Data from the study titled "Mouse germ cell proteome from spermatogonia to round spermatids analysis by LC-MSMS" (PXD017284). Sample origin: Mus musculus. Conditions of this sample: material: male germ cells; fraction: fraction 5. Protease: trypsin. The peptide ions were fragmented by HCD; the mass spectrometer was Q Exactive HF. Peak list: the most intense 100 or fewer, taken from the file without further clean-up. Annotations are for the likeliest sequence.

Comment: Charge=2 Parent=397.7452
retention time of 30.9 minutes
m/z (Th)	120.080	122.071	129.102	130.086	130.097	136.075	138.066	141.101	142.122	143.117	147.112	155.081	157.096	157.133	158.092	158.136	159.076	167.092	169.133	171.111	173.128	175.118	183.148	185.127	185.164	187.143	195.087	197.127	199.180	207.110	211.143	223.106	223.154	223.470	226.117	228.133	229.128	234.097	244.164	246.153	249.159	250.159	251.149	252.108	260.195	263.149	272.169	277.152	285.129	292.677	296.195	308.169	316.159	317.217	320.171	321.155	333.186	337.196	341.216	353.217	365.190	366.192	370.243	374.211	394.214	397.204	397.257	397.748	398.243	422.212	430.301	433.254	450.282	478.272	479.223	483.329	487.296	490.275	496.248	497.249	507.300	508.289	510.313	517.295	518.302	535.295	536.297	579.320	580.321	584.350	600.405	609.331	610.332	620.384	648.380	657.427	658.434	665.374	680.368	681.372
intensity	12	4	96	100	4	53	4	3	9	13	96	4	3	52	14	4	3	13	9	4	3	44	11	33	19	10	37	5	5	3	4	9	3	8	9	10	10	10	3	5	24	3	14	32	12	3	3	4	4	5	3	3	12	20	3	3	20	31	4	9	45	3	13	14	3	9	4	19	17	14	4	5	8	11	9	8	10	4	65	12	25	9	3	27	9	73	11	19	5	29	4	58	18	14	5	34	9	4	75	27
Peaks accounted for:
y1-NH3 130.09
y1-H2O 129.10
y1 147.11
b6 535.30
b4 365.19
b2 195.09
y7 657.43
b3 252.11
a4 337.20
a6 507.30
y3 317.22
parent++ 397.75
a7 620.38
a2 167.09
y2 260.20
b5 478.27
b6 13C 536.30
internal GGL 228.13
b3-H2O 234.10
y7 13C 658.43
a5 450.28
b7 648.38
internal GGLL 341.22
y4 430.30
y6 600.41
b4 13C 366.19
Peptide: HGGLLGIK (0.99)
Theoretical neutral mass: 793.4810 Da; Precursor mass error: -6.5 ppm; Backbone bonds with an ion: 7 of 7; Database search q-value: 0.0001; Protein match: B-TFIID TATA-box binding protein associated factor 1 (Btaf1, E9QAE3); Residues: 406-413; Taxon: Mus musculus; Observed mass: 793.476 Da